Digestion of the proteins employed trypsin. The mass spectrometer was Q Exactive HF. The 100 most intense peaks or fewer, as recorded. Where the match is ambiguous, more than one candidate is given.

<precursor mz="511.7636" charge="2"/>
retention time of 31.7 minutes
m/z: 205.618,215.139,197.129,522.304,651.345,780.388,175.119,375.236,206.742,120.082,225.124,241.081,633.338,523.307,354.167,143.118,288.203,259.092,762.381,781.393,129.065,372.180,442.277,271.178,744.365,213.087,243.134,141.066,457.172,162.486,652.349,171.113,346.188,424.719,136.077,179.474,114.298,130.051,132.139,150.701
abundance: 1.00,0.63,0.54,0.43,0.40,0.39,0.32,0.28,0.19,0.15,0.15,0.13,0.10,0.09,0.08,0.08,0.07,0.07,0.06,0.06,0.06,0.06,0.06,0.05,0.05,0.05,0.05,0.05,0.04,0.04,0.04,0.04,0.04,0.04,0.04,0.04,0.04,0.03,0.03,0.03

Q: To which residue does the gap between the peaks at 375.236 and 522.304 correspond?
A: The gap equals 147.068 and corresponds to phenylalanine (F), which has a residue mass of 147.068.

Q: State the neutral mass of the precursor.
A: It is 1021.513 Da, since (m/z − 1.00728) × 2 gives that value.

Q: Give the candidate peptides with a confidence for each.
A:
1. ELEEFSLR (0.99)

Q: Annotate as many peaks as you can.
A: a2 (215.139); y4 (522.304); y5 (651.345); y6 (780.388); y1 (175.119); y3 (375.236); immonium F (120.082); b2-H2O (225.124); int(EE-H2O) (241.081); y5-H2O (633.338); y4 13C (523.307); b3-H2O (354.167); y2 (288.203); int(EE) (259.092); y6-H2O (762.381); y6 13C (781.393); b3 (372.180); y2-NH3 (271.178); b2 (243.134); y5 13C (652.349)

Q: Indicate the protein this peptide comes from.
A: tRNA(Ile2) 2-agmatinylcytidine synthetase TiaS (tiaS, A0A5C0XU96), residues 105 to 112.

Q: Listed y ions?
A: y1, y2, y3, y4, y5 and y6.